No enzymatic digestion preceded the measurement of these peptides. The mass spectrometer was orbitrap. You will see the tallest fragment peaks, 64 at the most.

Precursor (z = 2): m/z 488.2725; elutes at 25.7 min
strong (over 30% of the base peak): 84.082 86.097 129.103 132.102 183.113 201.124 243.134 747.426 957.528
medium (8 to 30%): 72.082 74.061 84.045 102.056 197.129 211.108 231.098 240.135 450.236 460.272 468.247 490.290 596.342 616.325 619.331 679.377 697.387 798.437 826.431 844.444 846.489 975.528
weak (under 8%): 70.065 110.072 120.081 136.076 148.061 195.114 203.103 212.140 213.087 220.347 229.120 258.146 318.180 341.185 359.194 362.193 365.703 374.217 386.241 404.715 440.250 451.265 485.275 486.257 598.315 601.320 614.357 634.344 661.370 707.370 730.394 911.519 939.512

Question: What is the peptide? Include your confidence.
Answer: EVKEKTEL (99%)

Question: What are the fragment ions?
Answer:
201.124,a2
747.426,y6
86.097,imm. L/I
243.134,y2-H2O
84.082,imm. K-NH3
132.102,y1
619.331,y5
844.444,b7
468.247,b4-H2O
826.431,b7-H2O
102.056,a1
231.098,int TE
596.342,b5-H2O
240.135,int KE-H2O
72.082,imm. V
490.290,y4
74.061,imm. T
84.045,imm. E-H2O
211.108,b2-H2O
846.489,y7
697.387,b6-H2O
374.217,y6++
386.241,int KEK
203.103,int TE-CO
258.146,int KE
359.194,int EKT
601.320,y5-H2O
229.120,b2
213.087,int TE-H2O
362.193,y3
730.394,y6-NH3
365.703,y6-NH3++
341.185,int EKT-H2O
486.257,b4
614.357,b5